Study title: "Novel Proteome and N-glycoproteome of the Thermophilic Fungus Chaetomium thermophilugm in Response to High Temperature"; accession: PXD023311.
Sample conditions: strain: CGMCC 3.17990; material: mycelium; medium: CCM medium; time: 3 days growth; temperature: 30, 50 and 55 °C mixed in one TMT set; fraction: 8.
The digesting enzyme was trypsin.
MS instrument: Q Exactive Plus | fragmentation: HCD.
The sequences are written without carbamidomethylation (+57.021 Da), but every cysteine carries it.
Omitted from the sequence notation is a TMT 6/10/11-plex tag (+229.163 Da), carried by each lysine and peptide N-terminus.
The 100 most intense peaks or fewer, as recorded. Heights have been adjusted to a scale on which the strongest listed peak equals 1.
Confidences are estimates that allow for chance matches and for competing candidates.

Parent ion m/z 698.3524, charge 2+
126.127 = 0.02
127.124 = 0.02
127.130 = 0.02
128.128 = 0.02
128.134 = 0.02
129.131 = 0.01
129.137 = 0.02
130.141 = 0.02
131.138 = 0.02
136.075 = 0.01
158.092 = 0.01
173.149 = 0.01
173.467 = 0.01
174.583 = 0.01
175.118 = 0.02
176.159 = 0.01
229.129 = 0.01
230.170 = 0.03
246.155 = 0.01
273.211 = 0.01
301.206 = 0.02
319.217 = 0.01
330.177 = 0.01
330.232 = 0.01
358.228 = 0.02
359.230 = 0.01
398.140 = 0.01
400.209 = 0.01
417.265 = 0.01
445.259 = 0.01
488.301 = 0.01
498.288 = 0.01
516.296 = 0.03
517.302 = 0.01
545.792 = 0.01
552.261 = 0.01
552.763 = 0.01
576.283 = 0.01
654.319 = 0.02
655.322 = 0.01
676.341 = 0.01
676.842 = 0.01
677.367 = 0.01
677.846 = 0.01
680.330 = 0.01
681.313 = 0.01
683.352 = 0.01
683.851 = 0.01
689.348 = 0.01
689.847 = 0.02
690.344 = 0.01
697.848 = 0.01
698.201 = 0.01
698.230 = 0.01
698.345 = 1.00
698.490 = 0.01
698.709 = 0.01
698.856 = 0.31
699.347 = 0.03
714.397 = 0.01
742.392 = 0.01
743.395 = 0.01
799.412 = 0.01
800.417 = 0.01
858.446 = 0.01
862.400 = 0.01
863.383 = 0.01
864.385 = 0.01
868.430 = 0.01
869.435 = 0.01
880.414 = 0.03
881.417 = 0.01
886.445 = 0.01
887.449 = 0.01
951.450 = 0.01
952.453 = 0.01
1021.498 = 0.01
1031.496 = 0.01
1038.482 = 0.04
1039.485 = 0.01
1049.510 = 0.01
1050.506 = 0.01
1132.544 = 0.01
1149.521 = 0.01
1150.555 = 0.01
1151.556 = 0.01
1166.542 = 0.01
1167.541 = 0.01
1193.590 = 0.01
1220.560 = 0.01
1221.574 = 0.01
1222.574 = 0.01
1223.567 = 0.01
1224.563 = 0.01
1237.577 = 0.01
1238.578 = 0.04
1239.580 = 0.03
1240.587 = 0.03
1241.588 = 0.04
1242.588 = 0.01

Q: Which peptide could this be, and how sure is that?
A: QSAPEGSYTAR - 99%

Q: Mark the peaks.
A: [(126.127, "reporter ion"), (127.124, "reporter ion"), (127.130, "reporter ion"), (128.128, "reporter ion"), (128.134, "reporter ion"), (129.131, "reporter ion"), (129.137, "reporter ion"), (130.141, "reporter ion"), (131.138, "reporter ion"), (136.075, "imm(Y)"), (158.092, "y1-NH3"), (175.118, "y1"), (229.129, "y2-NH3"), (230.170, "cleaved tag"), (246.155, "y2"), (330.177, "y3-NH3"), (330.232, "a1"), (358.228, "b1"), (359.230, "b1 isotope"), (417.265, "a2"), (445.259, "b2"), (488.301, "a3"), (498.288, "b3-H2O"), (516.296, "b3"), (517.302, "b3 isotope"), (654.319, "y6"), (655.322, "y6 isotope"), (689.348, "precursor-H2O++"), (689.847, "precursor-NH3++"), (690.344, "precursor-NH3++ isotope"), (714.397, "a5"), (742.392, "b5"), (743.395, "b5 isotope"), (799.412, "b6"), (800.417, "b6 isotope"), (858.446, "a7"), (862.400, "y8-H2O"), (863.383, "y8-NH3"), (864.385, "y8-NH3 isotope"), (868.430, "b7-H2O"), (869.435, "b7-H2O isotope"), (880.414, "y8"), (881.417, "y8 isotope"), (886.445, "b7"), (887.449, "b7 isotope"), (951.450, "y9"), (952.453, "y9 isotope"), (1031.496, "b8-H2O"), (1038.482, "y10"), (1039.485, "y10 isotope"), (1049.510, "b8"), (1050.506, "b8 isotope"), (1132.544, "b9-H2O"), (1150.555, "b9"), (1151.556, "b9 isotope")]

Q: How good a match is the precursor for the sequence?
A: The calculated value is m/z 698.3569, and the resulting error is -6.5 ppm.